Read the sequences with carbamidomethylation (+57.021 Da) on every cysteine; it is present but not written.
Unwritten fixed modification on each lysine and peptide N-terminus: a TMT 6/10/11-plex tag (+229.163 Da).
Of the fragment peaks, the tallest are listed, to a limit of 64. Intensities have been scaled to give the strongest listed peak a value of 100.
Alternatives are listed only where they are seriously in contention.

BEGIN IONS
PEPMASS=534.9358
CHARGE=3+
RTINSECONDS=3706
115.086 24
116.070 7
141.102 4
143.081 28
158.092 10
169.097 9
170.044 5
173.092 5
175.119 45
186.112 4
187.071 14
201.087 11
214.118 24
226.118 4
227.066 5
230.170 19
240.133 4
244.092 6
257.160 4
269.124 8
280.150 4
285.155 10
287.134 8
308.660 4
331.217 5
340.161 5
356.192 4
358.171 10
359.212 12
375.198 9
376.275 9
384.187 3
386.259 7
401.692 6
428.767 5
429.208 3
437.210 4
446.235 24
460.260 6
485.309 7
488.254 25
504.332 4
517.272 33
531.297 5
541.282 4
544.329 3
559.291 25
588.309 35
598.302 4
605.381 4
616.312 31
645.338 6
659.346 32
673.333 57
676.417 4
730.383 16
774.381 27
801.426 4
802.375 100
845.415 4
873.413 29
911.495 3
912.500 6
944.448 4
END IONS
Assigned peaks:
  175.12 y1
  375.20 y3
  446.24 y4
  517.27 y5
  588.31 y6
  659.35 y7
  730.38 y8
  801.43 y9
  359.21 b1
  488.25 b2
  559.29 b3
  616.31 b4
  673.33 b5
  802.38 b6
  873.41 b7
  944.45 b8
  158.09 y1-NH3
  287.13 y2-NH3
  358.17 y3-NH3
  429.21 y4-NH3
  541.28 b3-H2O
  598.30 b4-H2O
  331.22 a1
  460.26 a2
  531.30 a3
  645.34 a5
  774.38 a6
  845.42 a7
  115.09 int. AA-CO
  143.08 int. AA
  173.09 int. EA-CO
  187.07 int. GE
  201.09 int. EA
  214.12 int. AAA
  244.09 int. GGE
  285.16 int. AAAA
  230.17 intact tag
Best candidate: EEAGGEAAAAAAAER
Reliability: 99%
Formula: C62[13C]4H108N19[15N]O26
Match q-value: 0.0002
From protein: AT-rich interactive domain-containing protein 1A (ARID1A, O14497)
Location: 33-47
Measured neutral mass: 1601.786 Da
Order not fixed by the main ion series: A13-E14

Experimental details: The sample under study is from Homo sapiens. The sample: strain: KKU-213; material: biliary tract cancer cells; extract: whole proteome. Proteins were subjected to digestion with trypsin. Instrument used: Q Exactive.